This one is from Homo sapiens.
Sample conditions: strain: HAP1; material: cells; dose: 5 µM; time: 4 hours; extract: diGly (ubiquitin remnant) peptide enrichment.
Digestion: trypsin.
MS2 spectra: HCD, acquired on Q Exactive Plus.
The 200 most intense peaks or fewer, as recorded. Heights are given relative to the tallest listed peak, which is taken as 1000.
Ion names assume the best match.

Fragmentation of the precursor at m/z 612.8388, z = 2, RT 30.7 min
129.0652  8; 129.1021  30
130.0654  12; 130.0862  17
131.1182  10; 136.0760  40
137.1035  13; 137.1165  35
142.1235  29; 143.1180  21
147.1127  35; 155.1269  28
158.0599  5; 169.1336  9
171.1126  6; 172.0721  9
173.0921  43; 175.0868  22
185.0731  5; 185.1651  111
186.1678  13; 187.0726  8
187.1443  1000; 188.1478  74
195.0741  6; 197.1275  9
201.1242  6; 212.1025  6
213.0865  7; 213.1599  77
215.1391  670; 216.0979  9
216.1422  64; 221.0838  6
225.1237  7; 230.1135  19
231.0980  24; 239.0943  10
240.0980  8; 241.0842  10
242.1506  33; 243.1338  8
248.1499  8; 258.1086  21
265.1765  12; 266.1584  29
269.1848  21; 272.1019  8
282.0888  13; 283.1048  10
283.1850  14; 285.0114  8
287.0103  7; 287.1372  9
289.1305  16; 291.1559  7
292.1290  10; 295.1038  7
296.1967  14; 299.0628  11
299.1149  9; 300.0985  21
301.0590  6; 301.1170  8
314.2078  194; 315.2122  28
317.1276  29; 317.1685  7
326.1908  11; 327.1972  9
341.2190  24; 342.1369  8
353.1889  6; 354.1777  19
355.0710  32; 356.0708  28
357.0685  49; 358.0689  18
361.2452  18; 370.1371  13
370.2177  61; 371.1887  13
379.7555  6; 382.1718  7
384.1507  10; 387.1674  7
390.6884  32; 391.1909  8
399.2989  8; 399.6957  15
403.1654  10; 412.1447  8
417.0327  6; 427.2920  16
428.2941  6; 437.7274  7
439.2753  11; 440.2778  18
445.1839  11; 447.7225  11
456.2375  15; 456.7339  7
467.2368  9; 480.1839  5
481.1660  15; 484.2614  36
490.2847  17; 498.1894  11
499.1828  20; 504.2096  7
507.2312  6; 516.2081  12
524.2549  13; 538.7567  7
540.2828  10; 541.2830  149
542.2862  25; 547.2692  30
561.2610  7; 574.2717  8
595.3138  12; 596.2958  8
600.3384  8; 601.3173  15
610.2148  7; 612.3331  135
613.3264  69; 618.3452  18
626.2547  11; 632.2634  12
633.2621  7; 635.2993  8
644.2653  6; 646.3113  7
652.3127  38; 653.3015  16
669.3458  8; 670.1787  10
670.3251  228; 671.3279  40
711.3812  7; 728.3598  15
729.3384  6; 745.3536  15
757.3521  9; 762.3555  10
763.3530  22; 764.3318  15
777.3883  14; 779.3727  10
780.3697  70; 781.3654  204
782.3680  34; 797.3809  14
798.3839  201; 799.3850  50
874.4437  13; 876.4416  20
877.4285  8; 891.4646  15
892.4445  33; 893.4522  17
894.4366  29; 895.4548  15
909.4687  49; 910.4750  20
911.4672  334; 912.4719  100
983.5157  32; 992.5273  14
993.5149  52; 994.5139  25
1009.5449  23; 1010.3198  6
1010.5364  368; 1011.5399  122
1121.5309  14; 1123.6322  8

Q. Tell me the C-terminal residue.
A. The residue is lysine (K).

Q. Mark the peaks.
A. y1 +K[Label:13C(6)15N(2)] = 155.1269; y2 +Q = 283.1850; y3 +S = 370.2177; y4 +N = 484.2614; y5 +G = 541.2830; y6 +E = 670.3251; y7 +Q = 798.3839; y7 2+ = 399.6957; y8 +L = 911.4672; y8 2+ = 456.2375; y9 +V = 1010.5364; b2 +TI = 215.1391; b3 +V = 314.2078; b4 +L = 427.2920; y1-H2O = 137.1165; y2-H2O = 265.1765; y2-NH3 = 266.1584; y3-NH3 = 353.1889; y4-NH3 = 467.2368; y5-NH3 = 524.2549; y6-H2O = 652.3127; y6-NH3 = 653.3015; y7-H2O = 780.3697; y7-H2O 2+ = 390.6884; y8-NH3 = 894.4366; y8-NH3 2+ = 447.7225; y9-H2O = 992.5273; y9-NH3 = 993.5149; b2-H2O = 197.1275; b3-H2O = 296.1967; a2 = 187.1443; a4 = 399.2989; internal GN = 172.0721; internal IV-CO = 185.1651; internal EG = 187.0726; internal IV = 213.1599; internal SQ = 216.0979; internal QE-CO = 230.1135; internal QE-H2O = 240.0980; internal LQ = 242.1506; internal QE = 258.1086; internal EGN-H2O = 283.1048; internal EGN = 301.1170; internal VLQ = 341.2190; internal IV-CO isotope = 186.1678; a2 isotope = 188.1478; b2 isotope = 216.1422; b3 isotope = 315.2122; y7-H2O 2+ isotope = 391.1909; b4 isotope = 428.2941; y5 isotope = 542.2862; y6 isotope = 671.3279; y7 isotope = 799.3850; y8 isotope = 912.4719; y9-NH3 isotope = 994.5139; y9 isotope = 1011.5399

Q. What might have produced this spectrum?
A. {"TIVLQEGNSQK[Label:13C(6)15N(2)]": "99%"}

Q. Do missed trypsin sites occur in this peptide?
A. There are none.

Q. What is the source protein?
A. Kinetochore protein Nuf2 (NUF2, Q9BZD4), residues 202 to 212.

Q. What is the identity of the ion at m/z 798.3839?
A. The peak at m/z 798.3839 belongs to y7, i.e. the last 7 residues (QEGNSQK), charge 1+.